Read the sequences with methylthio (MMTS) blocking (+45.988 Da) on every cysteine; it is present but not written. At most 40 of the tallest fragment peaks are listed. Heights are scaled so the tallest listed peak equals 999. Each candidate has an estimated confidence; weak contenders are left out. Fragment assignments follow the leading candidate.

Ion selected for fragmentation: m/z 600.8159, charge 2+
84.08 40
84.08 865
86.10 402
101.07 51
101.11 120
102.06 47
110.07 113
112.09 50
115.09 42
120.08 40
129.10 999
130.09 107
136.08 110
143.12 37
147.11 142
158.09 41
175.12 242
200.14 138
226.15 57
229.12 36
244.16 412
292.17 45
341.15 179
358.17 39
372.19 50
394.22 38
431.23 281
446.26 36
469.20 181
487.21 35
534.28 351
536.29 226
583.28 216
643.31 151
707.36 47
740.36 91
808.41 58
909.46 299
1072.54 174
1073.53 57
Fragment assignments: [(147.11, "y1 +K"), (244.16, "y2 +P"), (446.26, "y4 +TT"), (707.36, "y6 +FN"), (808.41, "y7 +T"), (909.46, "y8 +T"), (1072.54, "y9 +Y"), (292.17, "b2 +KY"), (129.10, "y1-H2O"), (130.09, "y1-NH3"), (226.15, "y2-H2O"), (101.11, "a1"), (84.08, "K-NH3 immonium"), (120.08, "F immonium"), (136.08, "Y immonium")]
First choice: KYTTFNTTPK
Probability: 99%
Molecular formula: C55H85N13O17 | Theoretical neutral mass: 1199.6186 Da | Error: -1.2 ppm | Protein: Alanine/arginine aminopeptidase (AAP1, P37898) | Species: Saccharomyces cerevisiae | Neutral mass: 1199.617 Da | Stretches of unproven order: F5-N6

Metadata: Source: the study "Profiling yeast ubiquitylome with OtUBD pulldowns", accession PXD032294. The sample was taken from Saccharomyces cerevisiae. The enzyme used for digestion was trypsin. These spectra were measured on Q Exactive.